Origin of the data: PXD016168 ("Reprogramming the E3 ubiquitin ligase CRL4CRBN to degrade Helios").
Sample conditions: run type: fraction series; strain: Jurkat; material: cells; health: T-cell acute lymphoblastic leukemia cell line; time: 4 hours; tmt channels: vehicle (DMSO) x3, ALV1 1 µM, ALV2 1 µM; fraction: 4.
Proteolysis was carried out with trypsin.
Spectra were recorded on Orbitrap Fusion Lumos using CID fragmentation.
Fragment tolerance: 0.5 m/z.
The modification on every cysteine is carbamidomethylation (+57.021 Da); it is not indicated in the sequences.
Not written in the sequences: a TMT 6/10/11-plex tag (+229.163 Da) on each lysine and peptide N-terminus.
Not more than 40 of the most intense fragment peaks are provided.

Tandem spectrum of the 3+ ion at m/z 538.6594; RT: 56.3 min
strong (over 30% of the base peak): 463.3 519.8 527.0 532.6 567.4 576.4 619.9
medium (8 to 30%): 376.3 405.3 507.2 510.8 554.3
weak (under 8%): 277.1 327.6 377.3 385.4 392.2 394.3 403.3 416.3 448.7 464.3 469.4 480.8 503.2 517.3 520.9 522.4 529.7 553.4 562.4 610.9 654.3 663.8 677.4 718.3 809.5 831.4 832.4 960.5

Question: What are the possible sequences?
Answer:
1. SPPLGGAQTISK: 99%

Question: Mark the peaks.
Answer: 567.4 b(10)-H2O++, 463.3 y(2), 576.4 y(3), 619.9 b(11)++, 532.6 p-H2O+++, 519.8 b(9)++, 376.3 y(1), 510.8 b(9)-H2O++, 405.3 b(7)++, 464.3 y(2) M+1, 677.4 y(4), 809.5 b(7), 610.9 b(11)-H2O++, 377.3 y(1) M+1, 403.3 y(5)++

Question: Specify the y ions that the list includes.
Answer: y1, y2, y3, y4 and y5.

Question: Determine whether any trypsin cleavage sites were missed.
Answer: No missed cleavages.

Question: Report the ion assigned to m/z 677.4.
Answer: m/z 677.4 represents y(4), namely the last 4 residues (TISK), charge 1+.

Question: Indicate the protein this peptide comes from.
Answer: Friend leukemia integration 1 transcription factor (FLI1, Q01543), residues 241 to 252.